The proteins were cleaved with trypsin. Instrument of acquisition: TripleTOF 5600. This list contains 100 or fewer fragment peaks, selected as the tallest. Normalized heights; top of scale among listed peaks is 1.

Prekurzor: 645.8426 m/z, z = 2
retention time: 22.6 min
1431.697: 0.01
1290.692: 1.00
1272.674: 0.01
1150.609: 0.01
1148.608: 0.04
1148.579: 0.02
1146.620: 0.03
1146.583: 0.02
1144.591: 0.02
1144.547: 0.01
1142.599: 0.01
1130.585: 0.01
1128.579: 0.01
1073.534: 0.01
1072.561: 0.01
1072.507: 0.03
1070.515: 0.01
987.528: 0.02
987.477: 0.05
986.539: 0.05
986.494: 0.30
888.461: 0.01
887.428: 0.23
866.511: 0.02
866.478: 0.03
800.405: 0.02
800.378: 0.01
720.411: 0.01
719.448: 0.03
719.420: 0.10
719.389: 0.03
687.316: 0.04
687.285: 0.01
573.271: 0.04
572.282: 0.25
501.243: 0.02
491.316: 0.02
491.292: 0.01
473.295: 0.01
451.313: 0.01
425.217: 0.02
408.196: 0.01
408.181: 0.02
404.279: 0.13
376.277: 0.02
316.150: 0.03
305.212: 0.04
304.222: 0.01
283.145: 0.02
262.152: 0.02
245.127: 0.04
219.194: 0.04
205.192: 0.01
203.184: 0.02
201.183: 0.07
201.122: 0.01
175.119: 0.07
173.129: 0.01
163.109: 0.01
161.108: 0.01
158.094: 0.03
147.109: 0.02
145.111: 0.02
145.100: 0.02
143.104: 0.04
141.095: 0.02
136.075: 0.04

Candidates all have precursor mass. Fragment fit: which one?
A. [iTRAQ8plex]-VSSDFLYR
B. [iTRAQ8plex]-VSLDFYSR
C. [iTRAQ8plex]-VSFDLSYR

Option B. b and y ions matched to peaks: 5 for A, 11 for B and 7 for C.

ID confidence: very high
Fragment ions: 572.282 (y_4); 887.428 (y_7); 404.279 (b_1); 719.420 (b_4); 175.119 (y_1); 136.075 (immonium Y); 245.127 (y_2-NH3); 305.212 (whole tag); 687.316 (y_5); 316.150 (int(SLD)); 866.478 (b_5); 158.094 (y_1-NH3); 800.405 (y_6); 425.217 (y_3); 491.316 (b_2); 408.181 (y_3-NH3); 262.152 (y_2); 473.295 (b_2-H2O)